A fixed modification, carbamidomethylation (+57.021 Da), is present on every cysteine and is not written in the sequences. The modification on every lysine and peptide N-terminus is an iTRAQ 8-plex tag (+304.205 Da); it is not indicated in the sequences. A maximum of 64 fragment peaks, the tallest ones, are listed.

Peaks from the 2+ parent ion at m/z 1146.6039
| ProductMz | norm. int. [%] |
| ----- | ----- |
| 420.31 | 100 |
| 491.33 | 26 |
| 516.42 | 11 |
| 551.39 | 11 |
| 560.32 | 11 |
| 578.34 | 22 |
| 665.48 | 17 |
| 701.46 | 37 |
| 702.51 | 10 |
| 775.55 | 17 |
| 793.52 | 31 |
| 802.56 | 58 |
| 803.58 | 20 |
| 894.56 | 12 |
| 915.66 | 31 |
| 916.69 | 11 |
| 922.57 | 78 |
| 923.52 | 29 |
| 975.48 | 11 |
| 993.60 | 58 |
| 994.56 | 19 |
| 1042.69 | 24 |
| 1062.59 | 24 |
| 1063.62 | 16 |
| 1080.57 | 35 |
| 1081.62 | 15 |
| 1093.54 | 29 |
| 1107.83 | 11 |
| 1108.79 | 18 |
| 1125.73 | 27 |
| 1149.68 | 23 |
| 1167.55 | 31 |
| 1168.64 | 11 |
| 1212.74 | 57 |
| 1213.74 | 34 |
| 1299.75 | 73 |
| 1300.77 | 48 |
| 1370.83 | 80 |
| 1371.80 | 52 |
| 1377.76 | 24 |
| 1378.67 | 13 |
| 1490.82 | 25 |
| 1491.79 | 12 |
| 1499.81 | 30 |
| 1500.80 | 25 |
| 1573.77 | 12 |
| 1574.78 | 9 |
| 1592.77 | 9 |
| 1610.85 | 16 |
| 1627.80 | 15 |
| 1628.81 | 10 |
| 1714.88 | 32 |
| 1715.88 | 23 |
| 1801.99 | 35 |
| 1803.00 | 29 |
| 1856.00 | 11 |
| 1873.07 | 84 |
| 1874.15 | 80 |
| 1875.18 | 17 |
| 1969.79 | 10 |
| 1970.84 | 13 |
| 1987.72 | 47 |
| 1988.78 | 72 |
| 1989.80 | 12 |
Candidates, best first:
  DASSQEASSPLLTGQVLER - 99%
Calculated mass: 2291.1912 Da
Precursor mass error: +0.9 ppm
Share of listed intensity explained: 86%
Backbone bonds with an ion: 13 of 18
Peak identities:
* 420.31 = b1
* 491.33 = b2
* 516.42 = y4
* 560.32 = b3-H2O
* 578.34 = b3
* 665.48 = b4
* 701.46 = y6
* 702.51 = y6 isotope
* 775.55 = b5-H2O
* 793.52 = b5
* 802.56 = y7
* 803.58 = y7 isotope
* 894.56 = a6
* 915.66 = y8
* 916.69 = y8 isotope
* 922.57 = b6
* 923.52 = b6 isotope
* 975.48 = b7-H2O
* 993.60 = b7
* 994.56 = b7 isotope
* 1062.59 = b8-H2O
* 1080.57 = b8
* 1081.62 = b8 isotope
* 1108.79 = y10-NH3
* 1125.73 = y10
* 1149.68 = b9-H2O
* 1167.55 = b9
* 1168.64 = b9 isotope
* 1212.74 = y11
* 1213.74 = y11 isotope
* 1299.75 = y12
* 1300.77 = y12 isotope
* 1370.83 = y13
* 1371.80 = y13 isotope
* 1377.76 = b11
* 1378.67 = b11 isotope
* 1490.82 = b12
* 1491.79 = b12 isotope
* 1499.81 = y14
* 1500.80 = y14 isotope
* 1573.77 = b13-H2O
* 1574.78 = b13-H2O isotope
* 1610.85 = y15-NH3
* 1627.80 = y15
* 1628.81 = y15 isotope
* 1714.88 = y16
* 1715.88 = y16 isotope
* 1801.99 = y17
* 1803.00 = y17 isotope
* 1856.00 = y18-NH3
* 1873.07 = y18
* 1874.15 = y18 isotope

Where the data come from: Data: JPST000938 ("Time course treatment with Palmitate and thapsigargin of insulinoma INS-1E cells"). The sample was sourced from Rattus rattus. Recorded for this sample: material: INS-1E insulinoma cells; strain: INS-1E. Digested with trypsin. Measured on LTQ Orbitrap Velos (CID). The fragment scans are low resolution (about ±0.5 m/z).